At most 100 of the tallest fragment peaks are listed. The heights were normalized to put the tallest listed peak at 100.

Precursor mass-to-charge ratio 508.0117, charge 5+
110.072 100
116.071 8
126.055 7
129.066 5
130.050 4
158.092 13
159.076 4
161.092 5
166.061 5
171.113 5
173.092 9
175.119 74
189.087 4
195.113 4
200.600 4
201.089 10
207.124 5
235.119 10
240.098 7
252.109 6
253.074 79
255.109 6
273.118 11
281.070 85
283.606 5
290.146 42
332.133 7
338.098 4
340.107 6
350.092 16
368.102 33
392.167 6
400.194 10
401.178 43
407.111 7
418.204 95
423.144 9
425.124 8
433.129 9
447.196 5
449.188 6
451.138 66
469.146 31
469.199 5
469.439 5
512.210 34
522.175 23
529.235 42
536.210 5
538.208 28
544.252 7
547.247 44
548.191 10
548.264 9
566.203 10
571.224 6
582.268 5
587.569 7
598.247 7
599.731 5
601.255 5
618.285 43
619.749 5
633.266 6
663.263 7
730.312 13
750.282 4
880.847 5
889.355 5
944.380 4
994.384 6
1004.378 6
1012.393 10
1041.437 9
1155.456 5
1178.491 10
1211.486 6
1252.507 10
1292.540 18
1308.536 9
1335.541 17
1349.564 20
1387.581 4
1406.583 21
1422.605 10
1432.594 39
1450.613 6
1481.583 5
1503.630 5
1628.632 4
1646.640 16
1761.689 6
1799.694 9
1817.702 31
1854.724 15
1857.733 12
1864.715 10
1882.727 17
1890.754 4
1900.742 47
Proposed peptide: C[+39.9949]HSTPPPHDADSSHHNGTAEQDR 75%
Observed mass: 2535.022 Da
Interpreted peaks: 110.07 -> H immonium, 418.20 -> y3, 281.07 -> b2, 253.07 -> a2, 175.12 -> y1, 451.14 -> b4-H2O, 1900.74 -> b18-H2O, 547.25 -> y4, 401.18 -> y3-NH3, 618.29 -> y5, 290.15 -> y2, 529.24 -> y4-H2O, 368.10 -> b3, 1817.70 -> b17, 469.15 -> b4, 538.21 -> a5, 350.09 -> b3-H2O, 1646.64 -> b15, 158.09 -> y1-NH3, 273.12 -> y2-NH3, 566.20 -> b5, 201.09 -> int. AE, 1012.39 -> b9, 235.12 -> int. PH, 548.19 -> b5-H2O, 400.19 -> y3-H2O, 173.09 -> int. TA, 1799.69 -> b17-H2O, 587.57 -> b16+++, 544.25 -> int. PPPHD, 332.13 -> b6++, 252.11 -> int. HN, 994.38 -> b9-H2O, 449.19 -> b8++, 340.11 -> a3, 633.27 -> int. PPHDAD, 447.20 -> int. PPHD, 601.26 -> y5-NH3, 599.73 -> b11++, 283.61 -> b5++, 161.09 -> int. ST-CO, 536.21 -> int. PHDAD, 207.12 -> int. PH-CO, 880.85 -> b16++, 195.11 -> int. PP, 159.08 -> int. GT, 189.09 -> int. ST, 200.60 -> y3-H2O++, 1628.63 -> b15-H2O

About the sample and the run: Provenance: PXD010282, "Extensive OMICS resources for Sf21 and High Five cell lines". Species in the dataset: Spodoptera frugiperda and Trichoplusia ni. Sample conditions: strain: Sf21; material: cells; extract: tryptic peptides, high pH reversed-phase prefractionated; method: MaxQuant Andromeda peak list, HCD FTMS. Proteins were proteolysed with trypsin. These are deconvoluted peaks, so an ion of higher charge, the precursor included, can appear at its 1+ m/z.